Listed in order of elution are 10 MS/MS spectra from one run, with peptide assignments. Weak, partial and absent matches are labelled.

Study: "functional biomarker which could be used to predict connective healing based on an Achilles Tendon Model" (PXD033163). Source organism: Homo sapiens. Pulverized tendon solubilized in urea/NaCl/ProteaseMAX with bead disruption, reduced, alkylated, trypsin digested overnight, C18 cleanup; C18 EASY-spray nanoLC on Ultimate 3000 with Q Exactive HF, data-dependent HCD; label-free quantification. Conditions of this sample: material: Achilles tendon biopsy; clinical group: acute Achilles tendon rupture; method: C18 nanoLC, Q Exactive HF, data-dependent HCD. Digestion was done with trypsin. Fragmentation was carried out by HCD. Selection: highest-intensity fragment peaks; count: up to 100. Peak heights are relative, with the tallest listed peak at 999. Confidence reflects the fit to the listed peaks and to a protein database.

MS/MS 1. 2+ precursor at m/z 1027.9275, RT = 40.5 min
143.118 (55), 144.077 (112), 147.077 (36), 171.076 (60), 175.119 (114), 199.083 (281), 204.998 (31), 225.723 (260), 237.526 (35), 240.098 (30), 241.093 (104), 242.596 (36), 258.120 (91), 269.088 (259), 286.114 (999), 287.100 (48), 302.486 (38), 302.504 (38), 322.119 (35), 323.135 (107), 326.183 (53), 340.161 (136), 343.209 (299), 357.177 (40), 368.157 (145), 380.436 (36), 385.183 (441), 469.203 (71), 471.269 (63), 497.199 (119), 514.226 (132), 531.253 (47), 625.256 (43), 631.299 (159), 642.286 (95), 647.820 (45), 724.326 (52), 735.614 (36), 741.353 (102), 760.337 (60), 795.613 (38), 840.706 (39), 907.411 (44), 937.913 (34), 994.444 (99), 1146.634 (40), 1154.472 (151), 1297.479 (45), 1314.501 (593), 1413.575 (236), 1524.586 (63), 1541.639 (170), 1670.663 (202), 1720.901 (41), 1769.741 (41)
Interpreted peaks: y1 175.119 | y3 343.209 | y4 471.269 | y5 631.299 | y6 760.337 | y7 907.411 | y8 994.444 | y9 1154.472 | y10 1314.501 | y11 1413.575 | y12 1541.639 | y13 1670.663 | y14 1769.741 | b2 286.114 | b3 385.183 | b4 514.226 | b5 642.286 | b6 741.353 | y3-NH3 326.183 | y10-NH3 1297.479 | b2-NH3 269.088 | b3-NH3 368.157 | b4-NH3 497.199 | b5-NH3 625.256 | b6-NH3 724.326 | a1 144.077 | a2 258.120 | VEQ internal 357.177
Top candidate: [Carbamidomethyl]-NNVEQVC[Carbamidomethyl]C[Carbamidomethyl]SFEC[Carbamidomethyl]QPAR
Estimated probability: 0.35
Alternatives: none of these, 0.65

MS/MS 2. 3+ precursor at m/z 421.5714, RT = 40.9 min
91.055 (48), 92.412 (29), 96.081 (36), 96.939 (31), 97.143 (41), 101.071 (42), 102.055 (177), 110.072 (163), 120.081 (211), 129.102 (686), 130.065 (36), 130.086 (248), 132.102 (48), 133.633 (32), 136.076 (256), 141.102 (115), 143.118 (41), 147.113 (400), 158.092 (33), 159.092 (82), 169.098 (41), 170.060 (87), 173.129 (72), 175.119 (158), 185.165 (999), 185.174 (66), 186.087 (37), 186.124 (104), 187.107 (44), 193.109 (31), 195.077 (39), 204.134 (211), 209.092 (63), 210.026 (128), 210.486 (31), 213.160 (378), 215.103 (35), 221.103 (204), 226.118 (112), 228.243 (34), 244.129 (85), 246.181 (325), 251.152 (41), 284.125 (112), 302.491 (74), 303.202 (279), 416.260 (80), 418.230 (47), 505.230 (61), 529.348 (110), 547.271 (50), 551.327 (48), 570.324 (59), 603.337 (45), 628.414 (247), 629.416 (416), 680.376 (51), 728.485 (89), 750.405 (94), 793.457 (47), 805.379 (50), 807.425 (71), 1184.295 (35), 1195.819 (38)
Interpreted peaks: y1 147.113 | y2 246.181 | y3 418.230 | y4 547.271 | y6 807.425 | b2 213.160 | y1-H2O 129.102 | y1-NH3 130.086 | a2 185.165 | E immonium 102.055 | F immonium 120.081
Top candidate: LVDKFLED[Carbamidomethyl]VK
Estimated probability: 0.65
Alternatives: none of these, 0.35

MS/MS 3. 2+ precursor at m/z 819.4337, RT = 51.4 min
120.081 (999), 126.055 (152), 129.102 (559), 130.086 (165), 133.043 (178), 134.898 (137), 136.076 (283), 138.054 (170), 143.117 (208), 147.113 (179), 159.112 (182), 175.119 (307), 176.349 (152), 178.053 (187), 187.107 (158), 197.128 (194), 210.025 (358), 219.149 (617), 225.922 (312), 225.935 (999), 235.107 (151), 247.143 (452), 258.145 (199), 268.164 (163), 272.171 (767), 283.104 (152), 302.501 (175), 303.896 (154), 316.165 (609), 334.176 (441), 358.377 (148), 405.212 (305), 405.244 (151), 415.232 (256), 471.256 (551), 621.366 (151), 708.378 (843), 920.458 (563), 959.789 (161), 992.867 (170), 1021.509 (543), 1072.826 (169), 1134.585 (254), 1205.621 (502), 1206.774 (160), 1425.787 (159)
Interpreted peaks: y1 175.119 | y2 272.171 | y5 708.378 | y7 920.458 | y8 1021.509 | y9 1134.585 | y10 1205.621 | b2 247.143 | b3 334.176 | b3-H2O 316.165 | b4-H2O 415.232 | a2 219.149 | SV-CO internal 159.112 | SV internal 187.107 | FS internal 235.107 | SVA internal 258.145 | FSVA internal 405.212 | F immonium 120.081
Top candidate: VFSVAITPDH[Carbamidomethyl]LEPR
Estimated probability: 0.55
Alternatives: VFSVAITPDHLE[Carbamidomethyl]PR, 0.15; none of these, 0.30

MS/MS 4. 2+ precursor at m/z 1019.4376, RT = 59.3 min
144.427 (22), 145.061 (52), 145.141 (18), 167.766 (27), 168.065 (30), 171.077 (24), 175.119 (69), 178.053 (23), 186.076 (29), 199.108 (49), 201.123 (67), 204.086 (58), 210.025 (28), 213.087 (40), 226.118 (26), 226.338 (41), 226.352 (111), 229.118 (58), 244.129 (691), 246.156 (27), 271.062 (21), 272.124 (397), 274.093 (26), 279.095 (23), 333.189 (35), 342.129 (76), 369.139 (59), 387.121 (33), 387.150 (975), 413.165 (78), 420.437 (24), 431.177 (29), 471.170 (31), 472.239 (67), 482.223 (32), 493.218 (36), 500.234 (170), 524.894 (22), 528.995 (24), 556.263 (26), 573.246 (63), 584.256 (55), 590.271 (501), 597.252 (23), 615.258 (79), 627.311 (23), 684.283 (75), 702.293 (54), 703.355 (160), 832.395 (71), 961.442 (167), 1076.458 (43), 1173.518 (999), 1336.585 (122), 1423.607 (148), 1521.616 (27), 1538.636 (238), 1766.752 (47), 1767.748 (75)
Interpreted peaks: y1 175.119 | y2 246.156 | y3 333.189 | y4 493.218 | y5 590.271 | y6 703.355 | y7 832.395 | y8 961.442 | y9 1076.458 | y10 1173.518 | y11 1336.585 | y12 1423.607 | y13 1538.636 | y15 1766.752 | b2 272.124 | b3 387.150 | b4 500.234 | b5 615.258 | b6 702.293 | y5-NH3 573.246 | y13-NH3 1521.616 | b3-H2O 369.139 | b4-H2O 482.223 | b5-H2O 597.252 | b6-H2O 684.283 | a1 145.061 | a2 244.129 | a4 472.239 | DI-CO internal 201.123 | PD internal 213.087 | DI internal 229.118 | PDE internal 342.129 | DIDS internal 431.177 | PDEE internal 471.170 | PDEEL internal 584.256 | y15 isotope 1767.748
Top candidate: [Carbamidomethyl]-DVDIDSYPDEELPC[Carbamidomethyl]SAR
Estimated probability: 0.60
Alternatives: D[Carbamidomethyl]VDIDSYPDEELPC[Carbamidomethyl]SAR, 0.10; none of these, 0.30

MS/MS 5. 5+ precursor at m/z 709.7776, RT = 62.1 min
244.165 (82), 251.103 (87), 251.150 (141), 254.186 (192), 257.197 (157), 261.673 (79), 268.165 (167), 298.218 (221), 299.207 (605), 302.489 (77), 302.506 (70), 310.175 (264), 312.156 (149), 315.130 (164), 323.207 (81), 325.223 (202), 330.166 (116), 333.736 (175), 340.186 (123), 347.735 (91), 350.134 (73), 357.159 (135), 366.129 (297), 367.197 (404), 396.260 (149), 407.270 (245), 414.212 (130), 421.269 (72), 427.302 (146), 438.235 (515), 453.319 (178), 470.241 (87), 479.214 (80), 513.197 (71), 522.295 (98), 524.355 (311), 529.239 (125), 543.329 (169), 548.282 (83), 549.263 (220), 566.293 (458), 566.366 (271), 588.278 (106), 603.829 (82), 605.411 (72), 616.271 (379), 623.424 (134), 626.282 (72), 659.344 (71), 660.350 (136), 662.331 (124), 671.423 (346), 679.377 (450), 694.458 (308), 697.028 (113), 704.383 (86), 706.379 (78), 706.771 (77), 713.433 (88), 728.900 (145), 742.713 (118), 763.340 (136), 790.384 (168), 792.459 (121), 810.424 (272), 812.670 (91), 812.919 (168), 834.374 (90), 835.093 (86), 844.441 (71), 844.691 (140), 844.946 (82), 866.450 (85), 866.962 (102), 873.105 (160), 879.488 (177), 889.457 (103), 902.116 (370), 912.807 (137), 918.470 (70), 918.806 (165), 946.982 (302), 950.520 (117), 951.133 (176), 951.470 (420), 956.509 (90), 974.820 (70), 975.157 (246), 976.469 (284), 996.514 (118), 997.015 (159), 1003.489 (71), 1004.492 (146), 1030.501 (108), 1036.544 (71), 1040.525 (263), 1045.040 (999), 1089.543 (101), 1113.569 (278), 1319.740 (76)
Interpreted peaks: y2 310.175 | y3 367.197 | y4 438.235 | y5 566.293 | y6 679.377 | y7 792.459 | y8 879.488 | y9 950.520 | y13++ 704.383 | y15++ 810.424 | y16++ 866.962 | y17++ 946.982 | y18++ 996.514 | y19++ 1045.040 | y19+++ 697.028 | y20++ 1113.569 | y20+++ 742.713 | y23+++ 873.105 | y24+++ 902.116 | y25+++ 951.133 | y26+++ 974.820 | b2 299.207 | b3 427.302 | b4 524.355 | b5 623.424 | b6 694.458 | b6++ 347.735 | b7++ 421.269 | b9++ 522.295 | b10++ 603.829 | b11 1319.740 | b12++ 728.900 | b23+++ 889.457 | b24+++ 918.470 | b27+++ 1036.544 | y5-NH3 549.263 | b5-H2O 605.411 | precursor-NH3^5 706.379 | IH internal 251.150 | KK internal 257.197 | PVA internal 268.165 | KPV internal 325.223 | FSD internal 350.134 | PVC[Carbamidomethyl] internal 357.159 | SDY internal 366.129 | KPVA internal 396.260 | YIH internal 414.212 | KKPV internal 453.319 | PVC[Carbamidomethyl]L internal 470.241 | SDYI internal 479.214 | FSDY internal 513.197 | DYIH internal 529.239 | b24+++ isotope 918.806 | y25+++ isotope 951.470 | y18++ isotope 997.015
Top candidate: [Carbamidomethyl]-LKKPVAFSDYIHPVC[Carbamidomethyl]LPDRETAASLLQAGYK
Estimated probability: 0.70
Alternatives: none of these, 0.30

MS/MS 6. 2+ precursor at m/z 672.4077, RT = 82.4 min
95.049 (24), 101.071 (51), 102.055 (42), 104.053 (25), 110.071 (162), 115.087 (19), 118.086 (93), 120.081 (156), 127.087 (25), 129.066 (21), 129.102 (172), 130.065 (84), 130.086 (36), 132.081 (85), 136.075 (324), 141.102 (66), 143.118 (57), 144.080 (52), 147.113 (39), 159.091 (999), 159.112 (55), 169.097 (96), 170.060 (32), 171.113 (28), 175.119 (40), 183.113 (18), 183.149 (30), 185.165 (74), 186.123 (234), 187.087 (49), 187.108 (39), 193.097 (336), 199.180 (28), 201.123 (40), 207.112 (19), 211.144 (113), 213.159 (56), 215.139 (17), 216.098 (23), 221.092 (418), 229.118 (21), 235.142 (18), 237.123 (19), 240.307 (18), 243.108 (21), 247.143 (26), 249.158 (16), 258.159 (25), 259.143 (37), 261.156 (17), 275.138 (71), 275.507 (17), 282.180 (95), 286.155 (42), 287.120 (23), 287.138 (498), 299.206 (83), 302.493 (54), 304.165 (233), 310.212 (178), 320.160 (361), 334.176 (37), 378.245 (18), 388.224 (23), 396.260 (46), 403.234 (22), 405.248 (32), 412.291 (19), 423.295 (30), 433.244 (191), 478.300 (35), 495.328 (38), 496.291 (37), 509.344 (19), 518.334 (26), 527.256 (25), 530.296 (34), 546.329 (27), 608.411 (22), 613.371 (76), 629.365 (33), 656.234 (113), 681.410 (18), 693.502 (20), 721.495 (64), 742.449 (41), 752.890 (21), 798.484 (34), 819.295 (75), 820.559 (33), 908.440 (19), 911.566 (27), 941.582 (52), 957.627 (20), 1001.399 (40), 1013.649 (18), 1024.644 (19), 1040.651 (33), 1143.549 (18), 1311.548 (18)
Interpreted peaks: y1 118.086 | y2 304.165 | y3 403.234 | y5 613.371 | y6 798.484 | y7 911.566 | y8 1024.644 | b2 221.092 | b3 320.160 | b4 433.244 | b5 546.329 | b8 941.582 | b9 1040.651 | y2-H2O 286.155 | a2 193.097 | a4 405.248 | a5 518.334 | PL-CO internal 183.149 | VI-CO internal 185.165 | PL internal 211.144 | VI internal 213.159 | IK[Carbamidomethyl] internal 299.206 | PLV internal 310.212 | IK[Carbamidomethyl]P internal 396.260 | IIK[Carbamidomethyl] internal 412.291 | K[Carbamidomethyl]PLV internal 495.328 | PLVW internal 496.291 | IIK[Carbamidomethyl]P internal 509.344 | Y immonium 136.075 | W immonium 159.091
Top candidate: GYVIIK[Carbamidomethyl]PLVWV
Estimated probability: 0.90
Chemical formula: C68H106N14O14
Taxon: Homo sapiens

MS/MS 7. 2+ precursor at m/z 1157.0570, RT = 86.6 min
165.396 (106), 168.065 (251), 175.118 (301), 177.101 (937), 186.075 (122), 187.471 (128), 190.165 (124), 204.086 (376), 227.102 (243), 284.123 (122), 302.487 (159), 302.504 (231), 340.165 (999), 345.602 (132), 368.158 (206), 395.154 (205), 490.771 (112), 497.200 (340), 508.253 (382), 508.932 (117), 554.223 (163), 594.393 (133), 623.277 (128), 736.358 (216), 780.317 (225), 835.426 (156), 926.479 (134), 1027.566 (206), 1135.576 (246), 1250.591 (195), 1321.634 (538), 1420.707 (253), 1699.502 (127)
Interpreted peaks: y1 175.118 | y4 508.253 | y5 623.277 | y6 736.358 | y7 835.426 | y10 1135.576 | y11 1250.591 | y12 1321.634 | y13 1420.707 | b2 368.158 | b3 497.200 | b4 554.223 | b6 780.317 | a1 177.101 | a2 340.165 | PE internal 227.102 | EGP internal 284.123
Top candidate: [Carbamidomethyl]-FYEGPELVADSNVVLDTTMR
Estimated probability: 0.70
Alternatives: none of these, 0.30

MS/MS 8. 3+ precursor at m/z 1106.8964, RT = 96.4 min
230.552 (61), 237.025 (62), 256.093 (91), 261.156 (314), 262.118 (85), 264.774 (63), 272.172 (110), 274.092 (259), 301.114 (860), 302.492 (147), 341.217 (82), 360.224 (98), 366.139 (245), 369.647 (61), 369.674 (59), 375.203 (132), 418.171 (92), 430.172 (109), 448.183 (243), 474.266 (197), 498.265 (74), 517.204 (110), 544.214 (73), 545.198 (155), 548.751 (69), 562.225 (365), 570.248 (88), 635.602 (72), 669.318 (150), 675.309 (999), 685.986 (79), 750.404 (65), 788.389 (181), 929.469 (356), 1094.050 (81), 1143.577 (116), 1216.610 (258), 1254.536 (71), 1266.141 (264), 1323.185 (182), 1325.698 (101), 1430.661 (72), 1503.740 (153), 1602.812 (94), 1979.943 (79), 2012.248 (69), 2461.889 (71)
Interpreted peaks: y2 261.156 | y3 360.224 | y4 474.266 | y9 929.469 | y13 1325.698 | y22++ 1216.610 | y23++ 1266.141 | b2 301.114 | b3 448.183 | b4 562.225 | b5 675.309 | b6 788.389 | b23++ 1323.185 | b3-H2O 430.172 | b4-H2O 544.214 | b4-NH3 545.198 | FN internal 262.118 | NLI internal 341.217 | FNL internal 375.203 | PASAEN internal 570.248
Top candidate: [Carbamidomethyl]-DQFNLIVFSTEATQWRPSLVPASAENVNK
Estimated probability: 0.35
Alternatives: none of these, 0.65

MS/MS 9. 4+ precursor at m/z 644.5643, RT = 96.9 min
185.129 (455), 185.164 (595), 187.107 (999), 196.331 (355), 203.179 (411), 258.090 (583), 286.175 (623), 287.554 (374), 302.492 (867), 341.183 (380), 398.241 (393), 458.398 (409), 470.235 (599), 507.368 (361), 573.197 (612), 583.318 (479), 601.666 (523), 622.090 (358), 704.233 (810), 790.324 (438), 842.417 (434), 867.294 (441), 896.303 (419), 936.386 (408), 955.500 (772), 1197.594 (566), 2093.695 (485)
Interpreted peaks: y3 470.235 | y4 583.318 | y6 842.417 | y7 955.500 | y9 1197.594 | b6 704.233 | b7 867.294 | SVV internal 286.175 | PC[Carbamidomethyl]AED internal 573.197
Top candidate: MPC[Carbamidomethyl]AEDYLSVVLNQLC[Carbamidomethyl]VLH[Carbamidomethyl]EK
Estimated probability: 0.30
Alternatives: MPC[Carbamidomethyl]AEDYLSVVLNQLC[Carbamidomethyl]VLHE[Carbamidomethyl]K, 0.05; none of these, 0.65

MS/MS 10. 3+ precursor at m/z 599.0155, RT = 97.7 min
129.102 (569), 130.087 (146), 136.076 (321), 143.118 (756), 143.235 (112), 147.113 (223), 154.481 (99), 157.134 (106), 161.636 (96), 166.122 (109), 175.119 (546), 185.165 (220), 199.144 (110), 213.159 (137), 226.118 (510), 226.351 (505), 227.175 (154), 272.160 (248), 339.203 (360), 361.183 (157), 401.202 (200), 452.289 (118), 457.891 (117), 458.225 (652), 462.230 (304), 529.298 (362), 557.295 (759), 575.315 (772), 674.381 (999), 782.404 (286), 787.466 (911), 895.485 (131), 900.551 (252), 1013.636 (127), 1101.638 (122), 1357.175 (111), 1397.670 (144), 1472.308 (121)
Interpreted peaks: y1 175.119 | y3 361.183 | y4 462.230 | y5 575.315 | y6 674.381 | y7 787.466 | y8 900.551 | y9 1013.636 | b2 272.160 | b3 401.202 | b4 458.225 | b5 557.295 | b7 782.404 | b8 895.485 | a1 143.118 | a5 529.298 | IV-CO internal 185.165 | IV internal 213.159 | PQ internal 226.118 | LL internal 227.175 | PQL internal 339.203 | PQLL internal 452.289
Top candidate: [Carbamidomethyl]-ITEGVPQLLIVLTADR
Estimated probability: 0.75
Alternatives: none of these, 0.25